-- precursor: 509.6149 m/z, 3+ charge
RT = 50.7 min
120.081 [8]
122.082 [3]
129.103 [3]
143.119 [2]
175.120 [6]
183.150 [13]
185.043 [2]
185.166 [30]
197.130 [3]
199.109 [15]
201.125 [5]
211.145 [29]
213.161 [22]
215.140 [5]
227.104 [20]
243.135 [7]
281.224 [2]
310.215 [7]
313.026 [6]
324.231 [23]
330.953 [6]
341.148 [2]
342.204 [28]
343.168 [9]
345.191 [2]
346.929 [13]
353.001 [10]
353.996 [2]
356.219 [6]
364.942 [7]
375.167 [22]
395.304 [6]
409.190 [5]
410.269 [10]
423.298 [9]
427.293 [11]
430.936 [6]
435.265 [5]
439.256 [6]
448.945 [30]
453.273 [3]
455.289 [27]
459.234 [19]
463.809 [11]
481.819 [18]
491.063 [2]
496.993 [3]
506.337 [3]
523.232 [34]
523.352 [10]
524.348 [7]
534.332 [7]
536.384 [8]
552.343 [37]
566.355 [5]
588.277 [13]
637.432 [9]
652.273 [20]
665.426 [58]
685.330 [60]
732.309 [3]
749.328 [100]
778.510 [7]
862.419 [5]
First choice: VLEIPLLPENSM[Oxidation]R (very high)
Modified residues: oxidation on M12 | Formula: C67H115N17O21S | Mass error: +3.6 ppm | From protein: Nuclear factor of activated T-cells, cytoplasmic 1 (NFATC1, O95644) | Location: 516-528 | Organism: Homo sapiens | Precursor neutral mass: 1525.823 Da | Stretches of unproven order: V1-L2, S11-M12
Peak assignments:
- 175.120: y(1)
- 409.190: y(3)
- 523.232: y(4)
- 652.273: y(5)
- 749.328: y(6)
- 375.167: y(6)++
- 862.419: y(7)
- 213.161: b(2)
- 342.204: b(3)
- 455.289: b(4)
- 552.343: b(5)
- 665.426: b(6)
- 778.510: b(7)
- 345.191: y(3)-CH4SO
- 459.234: y(4)-CH4SO
- 588.277: y(5)-CH4SO
- 685.330: y(6)-CH4SO
- 343.168: y(6)-CH4SO++
- 534.332: b(5)-H2O
- 185.166: a(2)
- 427.293: a(4)
- 524.348: a(5)
- 637.432: a(6)
- 183.150: IP-CO internal
- 199.109: PE-CO internal
- 211.145: IP internal
- 215.140: LE-CO internal
- 227.104: PE internal
- 243.135: LE internal
- 324.231: IPL internal
- 341.148: PEN internal
- 356.219: LEI internal
- 453.273: LEIP internal

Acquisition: Source organism: Homo sapiens. Protease for the digest: trypsin. Tandem mass spectra were obtained by HCD.